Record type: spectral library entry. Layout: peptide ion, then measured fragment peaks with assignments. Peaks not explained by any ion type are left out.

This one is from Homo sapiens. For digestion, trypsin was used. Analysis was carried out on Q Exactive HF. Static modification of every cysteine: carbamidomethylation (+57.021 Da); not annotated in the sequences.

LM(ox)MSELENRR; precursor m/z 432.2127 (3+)
m=104.053 h=14 = M immonium
m=175.119 h=34 = y1
m=197.128 h=13 = b2-CH4SO
m=223.135 h=18 = y3(2+)
m=261.127 h=5 = b2
m=344.198 h=22 = y5(2+)
m=410.880 h=15 = precursor-CH4SO(3+)
m=428.232 h=6 = y3-NH3
m=452.235 h=44 = y7(2+)
m=517.756 h=99 = y8(2+)
m=557.275 h=8 = y4-NH3
m=559.273 h=100 = y9-CH4SO(2+)
m=591.272 h=23 = y9(2+)
m=799.397 h=6 = y6-NH3
m=886.435 h=7 = y7-NH3
Match confidence: secure, 99%

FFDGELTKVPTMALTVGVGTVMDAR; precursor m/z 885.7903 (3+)
m=120.081 h=46 = F immonium
m=173.129 h=7 = internal TV-CO
m=175.119 h=26 = y1
m=197.129 h=7 = internal VP
m=199.108 h=6 = internal PT
m=201.122 h=6 = internal TV
m=230.150 h=8 = internal TK
m=246.155 h=59 = y2
m=267.149 h=13 = a2
m=295.143 h=6 = b2
m=401.184 h=20 = internal PTMA
m=591.289 h=7 = y5
m=692.337 h=8 = y6
m=719.364 h=6 = b13(2+)
m=749.362 h=58 = y7
m=848.426 h=25 = y8
m=905.452 h=100 = y9
m=1004.512 h=23 = y10
m=1037.517 h=22 = b9
m=1105.562 h=23 = y11
Match confidence: secure, 99%

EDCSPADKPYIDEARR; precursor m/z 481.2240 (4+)
m=133.043 h=32 = C(cam) immonium
m=136.076 h=10 = Y immonium
m=141.102 h=17 = internal PA-CO
m=169.098 h=13 = internal PA
m=175.119 h=31 = y1
m=201.633 h=14 = y3(2+)
m=227.066 h=36 = b2-H2O
m=266.153 h=32 = y4(2+)
m=284.123 h=10 = internal PAD
m=445.235 h=12 = y11(3+)
m=477.586 h=67 = y12(3+)
m=510.269 h=100 = y8(2+)
m=574.316 h=48 = y9(2+)
m=631.830 h=38 = y10(2+)
m=667.346 h=44 = y11(2+)
m=715.872 h=16 = y12(2+)
Match confidence: secure, 99%